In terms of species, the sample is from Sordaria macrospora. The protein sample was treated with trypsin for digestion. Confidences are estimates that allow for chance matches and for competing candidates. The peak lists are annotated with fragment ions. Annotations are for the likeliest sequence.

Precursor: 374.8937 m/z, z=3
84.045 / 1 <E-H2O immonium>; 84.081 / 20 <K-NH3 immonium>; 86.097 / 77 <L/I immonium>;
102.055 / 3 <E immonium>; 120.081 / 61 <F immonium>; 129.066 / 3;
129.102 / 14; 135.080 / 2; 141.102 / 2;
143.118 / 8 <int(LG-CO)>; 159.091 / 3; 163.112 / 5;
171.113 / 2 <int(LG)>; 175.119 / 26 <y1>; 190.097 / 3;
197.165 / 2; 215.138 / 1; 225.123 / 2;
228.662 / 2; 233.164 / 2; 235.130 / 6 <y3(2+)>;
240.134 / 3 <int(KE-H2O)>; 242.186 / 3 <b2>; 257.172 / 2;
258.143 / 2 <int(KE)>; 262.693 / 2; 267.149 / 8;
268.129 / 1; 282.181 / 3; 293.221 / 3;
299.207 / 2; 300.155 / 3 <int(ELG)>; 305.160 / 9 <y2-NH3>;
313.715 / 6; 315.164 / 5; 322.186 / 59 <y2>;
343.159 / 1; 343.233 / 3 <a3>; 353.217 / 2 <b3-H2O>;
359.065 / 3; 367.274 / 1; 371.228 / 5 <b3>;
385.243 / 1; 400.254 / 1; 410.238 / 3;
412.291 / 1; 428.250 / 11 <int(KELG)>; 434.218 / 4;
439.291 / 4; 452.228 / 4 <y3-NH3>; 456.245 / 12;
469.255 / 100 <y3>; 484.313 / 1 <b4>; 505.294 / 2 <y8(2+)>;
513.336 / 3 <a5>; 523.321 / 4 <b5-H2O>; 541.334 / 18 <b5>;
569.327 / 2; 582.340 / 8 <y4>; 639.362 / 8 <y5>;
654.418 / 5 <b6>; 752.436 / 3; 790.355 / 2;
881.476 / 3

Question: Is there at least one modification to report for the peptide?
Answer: No modification to report.

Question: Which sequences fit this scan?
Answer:
  LKELGLFFR: confident, 99%

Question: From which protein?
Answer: S-adenosyl-L-methionine-dependent methyltransferase (SMACR_09840, A0A8S8Z961), residues 275 to 283; the same sequence is also encoded elsewhere (other genes: 1).